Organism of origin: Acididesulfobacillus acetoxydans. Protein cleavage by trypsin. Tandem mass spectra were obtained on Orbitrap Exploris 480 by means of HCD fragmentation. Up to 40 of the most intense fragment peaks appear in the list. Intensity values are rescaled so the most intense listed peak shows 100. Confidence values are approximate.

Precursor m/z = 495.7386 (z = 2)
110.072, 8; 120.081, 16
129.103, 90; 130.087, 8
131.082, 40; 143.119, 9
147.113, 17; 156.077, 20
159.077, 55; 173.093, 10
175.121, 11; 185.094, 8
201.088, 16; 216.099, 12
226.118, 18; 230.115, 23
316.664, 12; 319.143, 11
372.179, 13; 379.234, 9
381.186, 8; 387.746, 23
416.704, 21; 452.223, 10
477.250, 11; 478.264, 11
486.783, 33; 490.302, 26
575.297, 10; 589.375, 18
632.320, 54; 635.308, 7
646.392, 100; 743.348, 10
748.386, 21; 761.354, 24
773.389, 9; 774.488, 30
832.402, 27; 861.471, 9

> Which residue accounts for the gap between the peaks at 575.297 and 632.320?
A gap of 57.023 fits glycine (G), residue mass 57.021.

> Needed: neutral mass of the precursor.
It comes to 989.463 Da, via (m/z − 1.00728) × 2.

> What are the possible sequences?
SAAEGGAKYH
Chance of being right: 0.99

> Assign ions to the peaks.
[(156.077, "y(1)"), (319.143, "y(2)"), (575.297, "y(5)"), (632.320, "y(6)"), (316.664, "y(6)++"), (381.186, "y(7)++"), (832.402, "y(8)"), (416.704, "y(8)++"), (452.223, "y(9)++"), (159.077, "b(2)"), (230.115, "b(3)"), (743.348, "y(7)-H2O"), (372.179, "y(7)-H2O++"), (131.082, "a(2)"), (173.093, "int AE-CO"), (201.088, "int AE"), (110.072, "imm H")]

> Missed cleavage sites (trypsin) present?
Missed cleavages: 1; C-terminal to K8.

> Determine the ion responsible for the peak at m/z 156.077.
The peak at m/z 156.077 is assigned to y(1), which represents the last residue (H), charge 1+.

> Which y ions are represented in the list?
y1, y2, y5, y6, y7, y8 and y9.

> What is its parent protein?
ATP synthase epsilon chain (atpC, A0A8S0Y1N7), residues 129 to 138.